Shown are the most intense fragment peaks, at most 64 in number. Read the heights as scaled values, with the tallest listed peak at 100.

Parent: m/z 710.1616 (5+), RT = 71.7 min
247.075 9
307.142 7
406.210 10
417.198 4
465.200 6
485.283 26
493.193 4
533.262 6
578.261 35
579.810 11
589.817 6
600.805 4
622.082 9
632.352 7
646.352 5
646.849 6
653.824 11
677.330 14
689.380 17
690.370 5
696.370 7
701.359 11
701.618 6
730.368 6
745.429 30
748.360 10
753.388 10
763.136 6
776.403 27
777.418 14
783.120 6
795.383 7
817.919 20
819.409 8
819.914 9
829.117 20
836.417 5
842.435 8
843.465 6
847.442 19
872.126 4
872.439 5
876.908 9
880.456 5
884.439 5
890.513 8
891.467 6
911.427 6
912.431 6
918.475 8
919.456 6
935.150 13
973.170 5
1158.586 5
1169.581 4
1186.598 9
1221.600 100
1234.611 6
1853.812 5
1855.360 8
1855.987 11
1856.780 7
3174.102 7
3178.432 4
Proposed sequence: LGIQTDDKGHIIVDEFQNTNVKGIYAVGDVCGK
ID confidence: probable
Mods: none
Chemical formula: C155H248N42O51S
Intensity explained: 25%
Protein match: Glutathione reductase, mitochondrial (GSR, P00390)
Organism: Homo sapiens
Neutral mass: 3545.772 Da
Fragment matches: 578.261 [y6] | 817.919 [b15 2+] | 677.330 [y7] | 748.360 [y8] | 406.210 [y4] | 753.388 [b14 2+] | 819.914 [y16 2+ isotope] | 819.409 [y16 2+] | 307.142 [y3] | 589.817 [b11 2+] | 730.368 [y8-H2O] | 912.431 [y9 isotope] | 891.467 [b16 2+] | 533.262 [b10 2+] | 646.849 [b12 2+ isotope] | 911.427 [y9] | 646.352 [b12 2+] | 1169.581 [b21 2+]

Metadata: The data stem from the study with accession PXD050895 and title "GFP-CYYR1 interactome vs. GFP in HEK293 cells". Sample organism: Homo sapiens. Sample conditions: strain: HEK293; material: cell lysate; extract: GFP-Trap affinity pull-down. Enzyme: trypsin. Instrument: Q Exactive HF-X, HCD.